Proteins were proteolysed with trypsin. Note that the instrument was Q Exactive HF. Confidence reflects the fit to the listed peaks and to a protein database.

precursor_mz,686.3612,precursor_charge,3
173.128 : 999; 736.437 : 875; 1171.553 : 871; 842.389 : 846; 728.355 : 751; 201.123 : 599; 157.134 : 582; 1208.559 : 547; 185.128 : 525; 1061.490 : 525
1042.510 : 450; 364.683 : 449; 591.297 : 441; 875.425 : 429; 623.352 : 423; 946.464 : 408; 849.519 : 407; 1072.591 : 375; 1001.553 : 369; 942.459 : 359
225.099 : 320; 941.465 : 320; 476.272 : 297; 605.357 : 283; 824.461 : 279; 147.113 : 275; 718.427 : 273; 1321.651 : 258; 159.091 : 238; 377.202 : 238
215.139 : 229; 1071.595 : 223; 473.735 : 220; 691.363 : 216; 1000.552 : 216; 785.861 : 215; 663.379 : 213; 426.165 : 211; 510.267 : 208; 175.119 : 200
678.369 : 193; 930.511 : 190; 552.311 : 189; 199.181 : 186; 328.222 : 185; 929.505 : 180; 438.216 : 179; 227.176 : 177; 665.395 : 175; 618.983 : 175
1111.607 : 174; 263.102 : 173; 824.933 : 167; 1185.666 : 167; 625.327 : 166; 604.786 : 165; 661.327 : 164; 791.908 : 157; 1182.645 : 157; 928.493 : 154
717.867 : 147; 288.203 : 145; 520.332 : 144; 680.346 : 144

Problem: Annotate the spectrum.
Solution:
  147.11 y1
  157.13 a2
  173.13 int LS-CO
  185.13 b2
  199.18 int LL-CO
  201.12 int LS
  215.14 int TL
  225.10 int SH
  227.18 int LL
  263.10 int FD
  328.22 int TLL
  364.68 y6++
  377.20 y3
  438.22 y7++
  473.74 y8++
  476.27 y4
  510.27 b5
  591.30 y5
  604.79 y10++
  623.35 b6
  661.33 y11++
  717.87 y12++
  718.43 b7-H2O
  728.36 y6
  736.44 b7
  824.93 y14++
  849.52 b8
  875.43 y7
  946.46 y8
  1061.49 y9
  1111.61 b10
  1182.65 b11
  1208.56 y10
  1321.65 y11

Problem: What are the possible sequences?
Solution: ALSHTLLIFDAFHDVTEK (99%)

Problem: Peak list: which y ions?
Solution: y1, y3, y4, y5, y6, y7, y8, y9, y10, y11, y12 and y14.